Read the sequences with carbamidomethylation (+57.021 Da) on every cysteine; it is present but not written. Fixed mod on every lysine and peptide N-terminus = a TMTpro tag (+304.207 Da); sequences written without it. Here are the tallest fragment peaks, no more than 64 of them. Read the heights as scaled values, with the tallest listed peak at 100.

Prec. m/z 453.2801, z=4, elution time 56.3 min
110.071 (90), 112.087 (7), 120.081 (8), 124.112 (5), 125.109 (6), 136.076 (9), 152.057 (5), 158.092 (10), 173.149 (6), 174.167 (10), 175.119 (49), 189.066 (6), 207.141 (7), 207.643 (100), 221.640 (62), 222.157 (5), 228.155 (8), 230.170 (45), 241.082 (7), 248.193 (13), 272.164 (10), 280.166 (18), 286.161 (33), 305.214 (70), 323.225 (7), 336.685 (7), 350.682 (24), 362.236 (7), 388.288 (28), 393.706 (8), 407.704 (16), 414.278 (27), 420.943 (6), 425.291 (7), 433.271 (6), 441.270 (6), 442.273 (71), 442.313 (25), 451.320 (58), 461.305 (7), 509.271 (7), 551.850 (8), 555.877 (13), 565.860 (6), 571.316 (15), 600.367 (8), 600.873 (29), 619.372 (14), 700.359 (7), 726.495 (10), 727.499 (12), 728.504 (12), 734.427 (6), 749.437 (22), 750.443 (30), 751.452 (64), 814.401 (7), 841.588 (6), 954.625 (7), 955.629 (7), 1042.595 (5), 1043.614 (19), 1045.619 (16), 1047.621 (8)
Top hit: HEENIKK - confident, 99%
Mods: only the fixed ones
Monoisotopic mass: 1809.0930 Da
Protein's organism: Homo sapiens
Neutral mass: 1809.091 Da
Specificity: one end was not made by the enzyme
Fragment matches:
451.320  y1 +K
442.313  y2^2 +K
555.877  y4^2 +NI
442.273  b1 +H
221.640  b1^2
571.316  b2 +E
286.161  b2^2
700.359  b3 +E
350.682  b3^2
814.401  b4 +N
407.704  b4^2
414.278  a1
110.071  imm. H
305.214  cleaved tag

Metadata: Material from Homo sapiens was analysed. The study asks how a gain-of-function mutation in the ubiquitin ligase adaptor KLHL24 causes heart failure. It compares patient-derived induced pluripotent stem cell cardiomyocytes carrying the mutation with gene-repaired isogenic controls by TMT proteomics, and patient left ventricle tissue with control tissue by label-free proteomics. Proteins were proteolysed with trypsin. Fragment spectra were generated by HCD and measured on Orbitrap Exploris 480.